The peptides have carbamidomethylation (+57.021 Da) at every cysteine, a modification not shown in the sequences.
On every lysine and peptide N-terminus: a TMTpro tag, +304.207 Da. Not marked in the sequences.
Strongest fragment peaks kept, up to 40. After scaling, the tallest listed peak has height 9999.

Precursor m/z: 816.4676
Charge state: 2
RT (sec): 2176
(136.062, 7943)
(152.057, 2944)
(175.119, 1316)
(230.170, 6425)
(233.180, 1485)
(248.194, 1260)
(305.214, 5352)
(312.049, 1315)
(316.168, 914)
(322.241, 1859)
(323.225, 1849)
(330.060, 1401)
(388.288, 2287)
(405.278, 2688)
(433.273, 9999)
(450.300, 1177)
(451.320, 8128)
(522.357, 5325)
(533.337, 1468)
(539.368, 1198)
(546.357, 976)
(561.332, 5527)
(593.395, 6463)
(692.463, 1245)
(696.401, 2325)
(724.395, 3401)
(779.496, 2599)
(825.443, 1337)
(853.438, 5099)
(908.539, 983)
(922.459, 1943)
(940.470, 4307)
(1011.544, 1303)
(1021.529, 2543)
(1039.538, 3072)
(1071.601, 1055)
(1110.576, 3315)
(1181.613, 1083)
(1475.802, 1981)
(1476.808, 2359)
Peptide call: QQYESVAAK (secure, 99%)
Modified residues: only the fixed ones; Chemical formula: C60[13C]14H120N14[15N]4O22; Theoretical neutral mass: 1630.9176 Da; Bonds covered: 8 of 8; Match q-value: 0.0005; Protein match: Vimentin (Vim, P20152); Protein positions: 274-282; Species: Mus musculus
Fragment assignments:
- whole tag, 305.214
- a1, 405.278
- b1, 433.273
- y1, 451.320
- y2, 522.357
- a2, 533.337
- b2, 561.332
- y3, 593.395
- y4, 692.463
- a3, 696.401
- b3, 724.395
- y5, 779.496
- a4, 825.443
- b4, 853.438
- y6, 908.539
- b5-H2O, 922.459
- b5, 940.470
- a6, 1011.544
- b6-H2O, 1021.529
- b6, 1039.538
- y7, 1071.601
- b7, 1110.576
- b8, 1181.613

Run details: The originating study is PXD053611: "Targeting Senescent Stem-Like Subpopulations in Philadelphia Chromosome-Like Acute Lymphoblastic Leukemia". Sample from Mus musculus. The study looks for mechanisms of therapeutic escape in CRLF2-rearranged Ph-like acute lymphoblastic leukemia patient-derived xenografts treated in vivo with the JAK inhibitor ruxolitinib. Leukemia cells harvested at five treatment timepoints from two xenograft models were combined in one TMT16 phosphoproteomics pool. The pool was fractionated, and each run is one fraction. Cells were lysed, digested, desalted and labelled with TMT16, then pooled. The pool was separated by high-pH HPLC into 40 fractions concatenated to 20. Phosphopeptides were enriched with TiO2 and analysed on a Q Exactive HF. Digestion enzyme: trypsin. Fragmentation was carried out by HCD, with Q Exactive HF as the instrument.